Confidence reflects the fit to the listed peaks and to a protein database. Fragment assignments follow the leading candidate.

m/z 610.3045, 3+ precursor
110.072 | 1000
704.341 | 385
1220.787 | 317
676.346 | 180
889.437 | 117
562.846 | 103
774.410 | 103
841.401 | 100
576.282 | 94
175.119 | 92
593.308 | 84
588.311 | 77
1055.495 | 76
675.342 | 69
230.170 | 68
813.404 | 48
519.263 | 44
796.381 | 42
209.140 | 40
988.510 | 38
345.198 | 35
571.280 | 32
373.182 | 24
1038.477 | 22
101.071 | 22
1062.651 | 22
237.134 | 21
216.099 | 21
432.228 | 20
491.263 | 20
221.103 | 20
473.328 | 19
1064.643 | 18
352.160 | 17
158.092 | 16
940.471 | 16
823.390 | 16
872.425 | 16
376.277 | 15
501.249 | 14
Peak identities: 175.12 -> y1 +R, 491.26 -> y4 +TSQ, 588.31 -> y5 +P, 675.34 -> y6 +S, 774.41 -> y7 +V, 889.44 -> y8 +D, 988.51 -> y9 +V, 345.20 -> b1 +(tmt)-D, 432.23 -> b2 +S, 519.26 -> b3 +S, 576.28 -> b4 +G, 704.34 -> b5 +Q, 841.40 -> b6 +H, 940.47 -> b7 +V, 1055.50 -> b8 +D, 158.09 -> y1-NH3, 373.18 -> y3-NH3, 571.28 -> y5-NH3, 501.25 -> b3-H2O, 823.39 -> b6-H2O, 1038.48 -> b8-NH3, 676.35 -> a5, 813.40 -> a6, 209.14 -> internal HV-CO, 216.10 -> internal SQ, 237.13 -> internal HV, 352.16 -> internal HVD, 101.07 -> imm(Q), 110.07 -> imm(H), 230.17 -> cleaved tag
Likeliest peptide: (tmt)-DSSGQHVDVSPTSQR - 0.99
Precursor error: +0.1 ppm
From protein: Aconitate hydratase, mitochondrial (ACO2, Q99798)
Residues: 550-564
Taxon: Homo sapiens
Precursor neutral mass: 1827.892 Da

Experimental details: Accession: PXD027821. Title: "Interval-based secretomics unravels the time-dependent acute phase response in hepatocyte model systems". Species sampled: Homo sapiens. Recorded for this sample: material: secretome (cell culture supernatant). For digestion, trypsin was used. The spectra were recorded on Q Exactive.